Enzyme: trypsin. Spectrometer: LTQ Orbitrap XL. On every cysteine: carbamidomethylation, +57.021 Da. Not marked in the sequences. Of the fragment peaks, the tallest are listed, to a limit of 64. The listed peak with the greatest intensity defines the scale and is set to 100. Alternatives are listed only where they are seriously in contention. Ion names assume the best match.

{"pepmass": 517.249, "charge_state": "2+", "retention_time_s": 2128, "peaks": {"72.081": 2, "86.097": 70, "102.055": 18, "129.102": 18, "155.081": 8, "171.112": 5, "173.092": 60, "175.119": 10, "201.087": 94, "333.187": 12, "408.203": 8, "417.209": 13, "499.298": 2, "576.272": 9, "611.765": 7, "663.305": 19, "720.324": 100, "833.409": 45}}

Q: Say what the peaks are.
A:
  86.097 immonium L/I
  102.055 immonium E
  171.112 internal LG
  173.092 a2
  175.119 y1
  201.087 b2
  333.187 y3
  408.203 y8-H2O++
  417.209 y8++
  576.272 y5
  663.305 y6
  720.324 y7
  833.409 y8

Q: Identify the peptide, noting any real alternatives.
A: {"AELGSNETGR": 0.99}

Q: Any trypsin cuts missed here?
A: Missed sites: 0.